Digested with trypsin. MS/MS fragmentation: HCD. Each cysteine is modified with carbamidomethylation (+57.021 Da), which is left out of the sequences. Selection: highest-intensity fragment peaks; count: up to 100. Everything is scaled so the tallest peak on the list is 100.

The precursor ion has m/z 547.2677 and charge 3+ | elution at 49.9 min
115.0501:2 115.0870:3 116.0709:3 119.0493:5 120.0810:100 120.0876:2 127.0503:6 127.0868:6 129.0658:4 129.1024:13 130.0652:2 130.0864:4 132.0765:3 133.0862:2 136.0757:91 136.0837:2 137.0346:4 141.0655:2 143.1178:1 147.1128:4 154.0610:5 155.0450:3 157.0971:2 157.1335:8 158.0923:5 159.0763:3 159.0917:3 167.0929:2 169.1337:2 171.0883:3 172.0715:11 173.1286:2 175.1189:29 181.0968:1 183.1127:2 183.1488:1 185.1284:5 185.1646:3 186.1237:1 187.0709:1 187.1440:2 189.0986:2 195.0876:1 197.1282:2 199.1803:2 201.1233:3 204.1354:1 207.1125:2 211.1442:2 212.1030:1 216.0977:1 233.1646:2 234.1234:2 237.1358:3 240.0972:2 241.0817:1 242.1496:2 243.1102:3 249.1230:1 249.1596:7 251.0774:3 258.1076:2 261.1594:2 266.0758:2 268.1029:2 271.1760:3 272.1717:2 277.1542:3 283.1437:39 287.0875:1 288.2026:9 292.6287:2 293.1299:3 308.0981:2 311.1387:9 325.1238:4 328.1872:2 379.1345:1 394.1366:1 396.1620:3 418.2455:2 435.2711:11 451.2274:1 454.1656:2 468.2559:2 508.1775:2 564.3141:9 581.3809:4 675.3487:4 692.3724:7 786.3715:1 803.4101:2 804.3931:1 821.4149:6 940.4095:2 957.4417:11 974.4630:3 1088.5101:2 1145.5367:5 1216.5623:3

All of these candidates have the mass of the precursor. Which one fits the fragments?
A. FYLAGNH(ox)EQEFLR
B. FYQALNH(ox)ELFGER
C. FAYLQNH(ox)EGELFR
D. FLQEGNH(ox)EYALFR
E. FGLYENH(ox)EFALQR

FYLAGNH(ox)EQEFLR, candidate A.

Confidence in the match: fairly confident, 90%
Labelled peaks: {"y1": 175.12, "y2": 288.20, "y3": 435.27, "y4": 564.31, "y5": 692.37, "y6": 821.41, "y7": 974.46, "y8": 1088.51, "y9": 1145.54, "y10": 1216.56, "b2": 311.14, "y1-NH3": 158.09, "y2-NH3": 271.18, "y3-NH3": 418.25, "y5-NH3": 675.35, "y6-H2O": 803.41, "y6-NH3": 804.39, "y7-NH3": 957.44, "b2-H2O": 293.13, "a2": 283.14, "internal-AG": 129.07, "internal-LA-CO": 157.13, "internal-GN": 172.07, "internal-LA": 185.13, "internal-FL-CO": 233.16, "internal-EQ-H2O": 240.10, "internal-LAG": 242.15, "internal-AGN": 243.11, "internal-YL-CO": 249.16, "internal-EQ": 258.11, "internal-FL": 261.16, "internal-NH(ox)": 268.10, "internal-YL": 277.15, "internal-GNH(ox)": 325.12, "internal-AGNH(ox)": 396.16, "internal-GNH(ox)E": 454.17, "immonium F": 120.08, "immonium Y": 136.08}